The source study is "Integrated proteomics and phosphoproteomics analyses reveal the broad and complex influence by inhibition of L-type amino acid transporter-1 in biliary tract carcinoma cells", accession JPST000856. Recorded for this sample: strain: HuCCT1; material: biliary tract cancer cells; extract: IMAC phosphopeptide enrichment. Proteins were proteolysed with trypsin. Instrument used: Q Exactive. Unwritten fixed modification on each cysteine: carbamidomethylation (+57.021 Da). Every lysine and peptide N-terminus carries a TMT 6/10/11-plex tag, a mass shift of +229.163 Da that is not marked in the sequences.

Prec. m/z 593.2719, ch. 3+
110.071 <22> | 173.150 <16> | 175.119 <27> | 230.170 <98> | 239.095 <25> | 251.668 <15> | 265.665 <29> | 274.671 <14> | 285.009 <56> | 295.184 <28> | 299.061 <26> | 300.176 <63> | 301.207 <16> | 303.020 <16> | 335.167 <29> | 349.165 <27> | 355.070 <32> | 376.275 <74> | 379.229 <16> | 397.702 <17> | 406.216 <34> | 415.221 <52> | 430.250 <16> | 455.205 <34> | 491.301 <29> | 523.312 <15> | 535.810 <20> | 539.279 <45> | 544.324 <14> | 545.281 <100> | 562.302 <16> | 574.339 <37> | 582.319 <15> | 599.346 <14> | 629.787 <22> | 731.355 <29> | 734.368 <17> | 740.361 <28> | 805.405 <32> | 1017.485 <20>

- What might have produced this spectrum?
  GSRS[Phospho]PDACM[Oxidation]DK
Estimated probability: 0.98
Competing matches: none found

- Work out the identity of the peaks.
  cleaved tag 230.170; y1 376.275; b4-H3PO4++ 300.176; y3-CH4SO 574.339; b6++ 455.205; b6-H3PO4++ 406.216; y5-CH4SO 805.405; b3++ 265.665; y2 491.301; b4++ 349.165; y7-CH4SO 1017.485; y4-CH4SO 734.368; b4-H3PO4 599.346

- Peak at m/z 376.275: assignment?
  At m/z 376.275: y1, corresponding to the last residue (K), charge 1+.